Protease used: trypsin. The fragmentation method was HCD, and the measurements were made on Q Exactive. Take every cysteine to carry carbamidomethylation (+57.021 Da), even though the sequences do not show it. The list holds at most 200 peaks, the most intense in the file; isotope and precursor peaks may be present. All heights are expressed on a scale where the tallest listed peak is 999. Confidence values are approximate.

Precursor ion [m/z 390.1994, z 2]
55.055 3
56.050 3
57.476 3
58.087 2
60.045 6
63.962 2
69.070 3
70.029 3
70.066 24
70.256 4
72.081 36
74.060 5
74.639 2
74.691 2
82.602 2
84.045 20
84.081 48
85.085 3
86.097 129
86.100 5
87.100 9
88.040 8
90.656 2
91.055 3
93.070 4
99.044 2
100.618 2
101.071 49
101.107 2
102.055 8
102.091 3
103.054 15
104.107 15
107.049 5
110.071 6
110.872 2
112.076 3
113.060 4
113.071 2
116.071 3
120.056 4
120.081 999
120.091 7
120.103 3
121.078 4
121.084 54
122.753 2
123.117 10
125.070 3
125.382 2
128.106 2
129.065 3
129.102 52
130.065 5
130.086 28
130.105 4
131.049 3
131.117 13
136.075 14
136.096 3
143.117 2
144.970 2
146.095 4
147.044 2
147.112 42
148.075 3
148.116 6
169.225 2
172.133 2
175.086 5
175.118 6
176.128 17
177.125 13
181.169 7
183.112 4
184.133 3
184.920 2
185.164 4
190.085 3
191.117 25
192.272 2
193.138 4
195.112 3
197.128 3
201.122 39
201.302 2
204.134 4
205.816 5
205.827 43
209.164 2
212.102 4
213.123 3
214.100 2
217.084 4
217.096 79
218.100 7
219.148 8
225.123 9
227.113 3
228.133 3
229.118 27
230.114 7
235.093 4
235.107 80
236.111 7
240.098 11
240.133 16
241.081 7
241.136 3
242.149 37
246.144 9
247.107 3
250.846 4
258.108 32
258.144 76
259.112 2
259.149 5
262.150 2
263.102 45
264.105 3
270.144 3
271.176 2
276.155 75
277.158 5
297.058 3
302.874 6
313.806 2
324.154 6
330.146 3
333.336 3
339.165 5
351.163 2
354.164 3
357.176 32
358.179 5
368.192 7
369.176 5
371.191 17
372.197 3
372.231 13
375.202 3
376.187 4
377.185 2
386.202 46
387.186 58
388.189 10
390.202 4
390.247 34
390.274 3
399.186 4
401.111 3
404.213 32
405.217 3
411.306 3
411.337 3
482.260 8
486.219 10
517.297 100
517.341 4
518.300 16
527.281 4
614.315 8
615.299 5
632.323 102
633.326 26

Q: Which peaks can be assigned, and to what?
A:
147.112 → y1 +K
204.134 → y2 +G
404.213 → y4 +AE
517.297 → y5 +L
632.323 → y6 +D
263.102 → b2 +FD
376.187 → b3 +L
129.102 → y1-18
130.086 → y1-17
386.202 → y4-18
387.186 → y4-17
614.315 → y6-18
615.299 → y6-17
235.107 → a2
201.122 → internal DL-28
229.118 → internal DL
240.098 → internal AEG-18
258.108 → internal AEG
371.191 → internal LAEG
84.045 → immonium E-18
84.081 → immonium K-17
86.097 → immonium L/I
88.040 → immonium D
101.107 → immonium K
102.055 → immonium E
120.081 → immonium F
85.085 → immonium K-17+i
87.100 → immonium L/I+i
130.105 → y1-18+i
148.116 → y1+i
236.111 → a2+i
259.112 → internal AEG+i
264.105 → b2+i
372.197 → internal LAEG+i
388.189 → y4-17+i
405.217 → y4+i
518.300 → y5+i
633.326 → y6+i

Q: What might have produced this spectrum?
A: FDLAEGK
Probability: 85%
Not ruled out: FDLAGEK (prob. 10%)

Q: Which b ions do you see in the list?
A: b2 and b3.

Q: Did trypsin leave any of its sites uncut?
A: Count: 0.